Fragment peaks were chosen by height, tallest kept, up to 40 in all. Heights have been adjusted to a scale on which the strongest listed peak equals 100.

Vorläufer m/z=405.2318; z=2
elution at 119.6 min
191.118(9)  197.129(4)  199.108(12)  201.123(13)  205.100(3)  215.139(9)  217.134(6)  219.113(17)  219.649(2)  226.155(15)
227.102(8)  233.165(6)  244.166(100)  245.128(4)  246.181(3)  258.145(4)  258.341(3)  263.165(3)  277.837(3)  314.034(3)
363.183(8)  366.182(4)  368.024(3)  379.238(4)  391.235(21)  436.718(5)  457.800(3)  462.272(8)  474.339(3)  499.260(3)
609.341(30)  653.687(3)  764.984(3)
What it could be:
  SIFAFPK [99%]
Modified residues: none
Calculated monoisotopic mass: 808.4483 Da
Precursor mass error: +0.9 ppm
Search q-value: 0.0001
Observed mass: 808.449 Da
Fragment assignments:
- int. FA-CO, 191.118
- b2, 201.123
- int. FP-CO, 217.134
- int. FA, 219.113
- y2-H2O, 226.155
- y2, 244.166
- int. FP, 245.128
- int. FAF, 366.182
- y3, 391.235
- y4, 462.272
- y5, 609.341

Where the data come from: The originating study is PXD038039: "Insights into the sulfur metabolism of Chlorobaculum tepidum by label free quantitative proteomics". The specimen is from Chlorobaculum tepidum TLS. Sample conditions: material: whole cell lysate; time: 40 hours post incubation. Proteolysis was carried out with trypsin. Fragmentation | HCD.